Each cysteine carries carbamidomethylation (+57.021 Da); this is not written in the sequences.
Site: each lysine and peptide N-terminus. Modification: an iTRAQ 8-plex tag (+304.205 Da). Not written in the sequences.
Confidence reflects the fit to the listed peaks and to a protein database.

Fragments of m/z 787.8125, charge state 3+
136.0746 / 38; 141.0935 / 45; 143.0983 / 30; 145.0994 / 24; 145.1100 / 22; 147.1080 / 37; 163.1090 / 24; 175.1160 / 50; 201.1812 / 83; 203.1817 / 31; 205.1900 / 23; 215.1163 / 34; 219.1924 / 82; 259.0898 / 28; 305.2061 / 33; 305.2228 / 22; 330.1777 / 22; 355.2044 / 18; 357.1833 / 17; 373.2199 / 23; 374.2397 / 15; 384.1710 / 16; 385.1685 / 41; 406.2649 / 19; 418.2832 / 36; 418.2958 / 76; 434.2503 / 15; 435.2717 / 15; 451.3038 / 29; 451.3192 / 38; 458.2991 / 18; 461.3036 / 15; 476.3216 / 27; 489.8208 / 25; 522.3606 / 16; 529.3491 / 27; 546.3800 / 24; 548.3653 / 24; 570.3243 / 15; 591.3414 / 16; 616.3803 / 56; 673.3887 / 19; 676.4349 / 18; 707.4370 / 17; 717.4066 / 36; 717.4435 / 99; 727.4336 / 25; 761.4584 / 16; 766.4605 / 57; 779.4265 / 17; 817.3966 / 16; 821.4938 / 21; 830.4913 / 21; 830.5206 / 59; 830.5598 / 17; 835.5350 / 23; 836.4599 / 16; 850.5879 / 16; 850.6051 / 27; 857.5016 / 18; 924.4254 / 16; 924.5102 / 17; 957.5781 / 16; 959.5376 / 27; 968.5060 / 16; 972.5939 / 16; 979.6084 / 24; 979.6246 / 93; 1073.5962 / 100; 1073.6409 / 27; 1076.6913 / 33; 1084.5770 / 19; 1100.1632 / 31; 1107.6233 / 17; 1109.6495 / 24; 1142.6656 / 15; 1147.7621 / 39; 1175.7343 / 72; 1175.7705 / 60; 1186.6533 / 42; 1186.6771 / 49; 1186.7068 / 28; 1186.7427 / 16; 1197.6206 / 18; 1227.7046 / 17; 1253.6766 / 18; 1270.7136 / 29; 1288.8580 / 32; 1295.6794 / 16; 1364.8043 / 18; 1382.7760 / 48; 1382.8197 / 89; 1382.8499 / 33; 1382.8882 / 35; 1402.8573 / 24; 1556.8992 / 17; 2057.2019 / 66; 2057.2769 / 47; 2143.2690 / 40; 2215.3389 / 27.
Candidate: LKEPVLNEITSALIGR
Match probability: 0.99
Molecular formula: C92[13C]14H185N27[15N]2O30
Theoretical neutral mass: 2360.4253 Da
Precursor mass error: -4.1 ppm
Matched intensity: 30%
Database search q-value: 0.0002
Observed mass: 2360.416 Da
Residues whose order the peaks leave open: I9-T10, A12-G15
Marked peaks:
175.1160 → y1
215.1163 → y2-NH3
418.2958 → b1
529.3491 → y5
616.3803 → y6
766.4605 → b8^2
830.5206 → y8
850.6051 → b2
959.5376 → y9
972.5939 → y15^2
979.6246 → b3
1073.5962 → y10
1076.6913 → b4
1147.7621 → a5
1175.7705 → b5
1186.6771 → y11
1288.8580 → b6
1364.8043 → y13-H2O
1382.8197 → y13

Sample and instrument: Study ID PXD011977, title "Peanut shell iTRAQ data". Organism(s): Arachis hypogaea. Sample details: run type: fraction series; material: shell; extract: high-pH reversed-phase peptide fraction; itraq channels: mixed treatment conditions. Enzyme: trypsin. The instrument in this experiment was TripleTOF 5600.